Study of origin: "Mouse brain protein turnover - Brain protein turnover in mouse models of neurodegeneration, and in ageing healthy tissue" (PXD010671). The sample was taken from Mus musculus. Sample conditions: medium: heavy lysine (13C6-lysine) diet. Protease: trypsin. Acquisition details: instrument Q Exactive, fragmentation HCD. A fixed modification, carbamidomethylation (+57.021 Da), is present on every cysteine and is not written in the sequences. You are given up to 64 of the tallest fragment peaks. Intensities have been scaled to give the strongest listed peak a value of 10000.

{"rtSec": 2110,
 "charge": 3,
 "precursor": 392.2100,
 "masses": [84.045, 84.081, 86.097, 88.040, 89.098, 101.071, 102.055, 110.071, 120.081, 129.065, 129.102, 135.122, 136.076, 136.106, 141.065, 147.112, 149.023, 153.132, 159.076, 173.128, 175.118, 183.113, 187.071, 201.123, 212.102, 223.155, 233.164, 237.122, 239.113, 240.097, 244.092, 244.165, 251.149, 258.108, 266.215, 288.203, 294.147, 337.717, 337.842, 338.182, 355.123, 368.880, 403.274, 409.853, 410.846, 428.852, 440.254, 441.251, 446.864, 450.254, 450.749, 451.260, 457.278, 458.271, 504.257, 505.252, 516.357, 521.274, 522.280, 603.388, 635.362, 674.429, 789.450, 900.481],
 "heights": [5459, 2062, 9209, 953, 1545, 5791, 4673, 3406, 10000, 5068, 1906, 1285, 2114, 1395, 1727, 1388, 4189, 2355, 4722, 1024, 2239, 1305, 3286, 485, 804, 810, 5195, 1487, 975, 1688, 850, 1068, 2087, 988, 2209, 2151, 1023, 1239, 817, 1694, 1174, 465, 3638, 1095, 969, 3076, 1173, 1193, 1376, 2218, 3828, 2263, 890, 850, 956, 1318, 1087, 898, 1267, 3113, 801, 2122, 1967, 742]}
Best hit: AGEQDASIHLK(+6)
Reliability: 0.99
Formula: C43[13C]6H81N15O18
Calculated mass: 1173.6085 Da
Protein match: Neural cell adhesion molecule 1 (Ncam1, P13595)
Organism: Mus musculus
Assignments:
y1 +K(+6): 153.132
y2 +L: 266.215
y3 +H: 403.274
y4 +I: 516.357
y5 +S: 603.388
y6 +A: 674.429
y6++: 337.717
y7 +D: 789.450
b2 +AG: 129.065
b3 +E: 258.108
y1-H2O: 135.122
y1-NH3: 136.106
y8-NH3: 900.481
y8-H2O++: 450.254
y8-NH3++: 450.749
b3-H2O: 240.097
a2: 101.071
internal SIH: 338.182
Imm-E-H2O: 84.045
Imm-L/I: 86.097
Imm-D: 88.040
Imm-E: 102.055
Imm-H: 110.071